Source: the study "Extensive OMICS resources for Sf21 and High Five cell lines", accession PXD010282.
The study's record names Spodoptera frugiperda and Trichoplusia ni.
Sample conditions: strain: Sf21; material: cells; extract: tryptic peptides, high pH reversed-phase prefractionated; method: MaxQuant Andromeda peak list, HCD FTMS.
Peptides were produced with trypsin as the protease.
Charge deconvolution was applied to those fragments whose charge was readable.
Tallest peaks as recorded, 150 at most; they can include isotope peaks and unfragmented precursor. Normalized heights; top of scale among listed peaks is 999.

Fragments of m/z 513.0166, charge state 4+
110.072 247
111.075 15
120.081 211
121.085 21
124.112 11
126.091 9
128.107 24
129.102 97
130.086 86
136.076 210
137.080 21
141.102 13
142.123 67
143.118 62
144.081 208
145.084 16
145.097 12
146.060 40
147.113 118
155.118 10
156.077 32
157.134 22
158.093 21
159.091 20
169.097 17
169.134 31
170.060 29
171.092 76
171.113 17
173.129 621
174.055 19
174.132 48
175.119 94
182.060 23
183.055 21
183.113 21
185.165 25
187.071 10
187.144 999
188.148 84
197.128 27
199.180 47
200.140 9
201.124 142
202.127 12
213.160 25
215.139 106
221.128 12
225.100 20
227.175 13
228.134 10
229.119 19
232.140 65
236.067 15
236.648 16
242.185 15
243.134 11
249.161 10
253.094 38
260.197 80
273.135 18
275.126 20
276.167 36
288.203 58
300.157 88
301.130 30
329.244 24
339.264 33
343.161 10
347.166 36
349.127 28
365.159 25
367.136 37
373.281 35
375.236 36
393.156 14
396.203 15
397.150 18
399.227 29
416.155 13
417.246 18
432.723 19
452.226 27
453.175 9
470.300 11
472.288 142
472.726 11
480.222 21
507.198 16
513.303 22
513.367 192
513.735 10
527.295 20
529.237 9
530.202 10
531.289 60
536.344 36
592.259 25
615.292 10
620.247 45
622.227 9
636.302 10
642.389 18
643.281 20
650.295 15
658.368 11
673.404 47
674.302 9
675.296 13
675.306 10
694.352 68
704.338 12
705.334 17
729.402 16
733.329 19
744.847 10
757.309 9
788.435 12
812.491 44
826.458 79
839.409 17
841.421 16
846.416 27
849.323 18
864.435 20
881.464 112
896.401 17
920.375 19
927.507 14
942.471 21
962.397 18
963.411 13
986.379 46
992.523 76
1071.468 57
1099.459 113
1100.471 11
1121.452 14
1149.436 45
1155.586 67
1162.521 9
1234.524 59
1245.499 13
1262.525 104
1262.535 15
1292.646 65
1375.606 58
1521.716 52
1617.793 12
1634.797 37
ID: TISLINDHYGFDHYLLK 0.99
PTMs: none | Monoisotopic mass: 2048.0367 Da | Precursor mass error: +0.3 ppm | Bonds covered: 13 of 16 | Neutral mass: 2048.037 Da
Identified fragments:
- y1 +K, 147.113
- y2 +L, 260.197
- y3 +L, 373.281
- y3²⁺, 187.144
- y4 +Y, 536.344
- y5 +H, 673.404
- y6 +D, 788.435
- y8 +GF, 992.523
- y9 +Y, 1155.586
- y10 +H, 1292.646
- y11²⁺ +D, 704.338
- y12 +N, 1521.716
- y13 +I, 1634.797
- b2 +TI, 215.139
- b6, 642.389
- y1-H2O, 129.102
- y1-NH3, 130.086
- y2-H2O, 242.185
- b2-H2O, 197.128
- internal IND, 343.161
- internal NDH, 367.136
- internal DHY, 416.155
- internal INDH, 480.222
- internal HYLL, 527.295
- internal DHYL, 529.237
- internal NDHY, 530.202
- imm. H, 110.072
- imm. F, 120.081
- imm. Y, 136.076
- imm. H+i, 111.075
- imm. F+i, 121.085
- imm. Y+i, 137.080